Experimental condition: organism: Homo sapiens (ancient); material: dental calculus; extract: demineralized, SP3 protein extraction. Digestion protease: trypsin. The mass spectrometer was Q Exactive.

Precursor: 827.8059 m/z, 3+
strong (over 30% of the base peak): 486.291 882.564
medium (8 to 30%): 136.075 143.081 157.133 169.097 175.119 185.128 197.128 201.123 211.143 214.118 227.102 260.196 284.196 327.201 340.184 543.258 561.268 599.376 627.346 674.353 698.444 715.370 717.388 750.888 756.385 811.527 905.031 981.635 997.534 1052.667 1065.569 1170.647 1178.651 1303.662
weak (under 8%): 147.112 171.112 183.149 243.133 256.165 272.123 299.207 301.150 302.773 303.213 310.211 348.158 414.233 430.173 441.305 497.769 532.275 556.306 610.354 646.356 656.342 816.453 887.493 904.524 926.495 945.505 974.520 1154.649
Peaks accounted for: y1 +K = 147.112 | y2 +L = 260.196 | y4 +PE = 486.291 | y5 +I = 599.376 | y6 +V = 698.444 | y7 +L = 811.527 | y8 +A = 882.564 | y9 +V = 981.635 | y10 +A = 1052.667 | y18 2+ = 904.524 | b2 +AA = 143.081 | b3 +A = 214.118 | b4 +L = 327.201 | b5 +S = 414.233 | b6 +M(ox) = 561.268 | b7 +I = 674.353 | b15 2+ = 715.370 | b16 2+ +A = 750.888 | b6-H2O = 543.258 | b7-CH4SO = 610.354 | b7-H2O = 656.342 | a4 = 299.207 | a7 = 646.356 | internal AL-CO = 157.133 | internal AV = 171.112 | internal IP-CO = 183.149 | internal AL = 185.128 | internal LS = 201.123 | internal IP = 211.143 | internal PE = 227.102 | internal EL = 243.133 | internal AAL = 256.165 | internal AAQ(deam) = 272.123 | internal VAL = 284.196 | internal TGAA = 301.150 | internal VIP = 310.211 | internal IPE = 340.184 | internal LSM(ox) = 348.158 | internal PTKTGA = 556.306 | y18 2+ M+1 = 905.031
Candidate peptides:
1. AAALSM(ox)IPTKTGAAQ(deam)AVALVIPELK [0.70]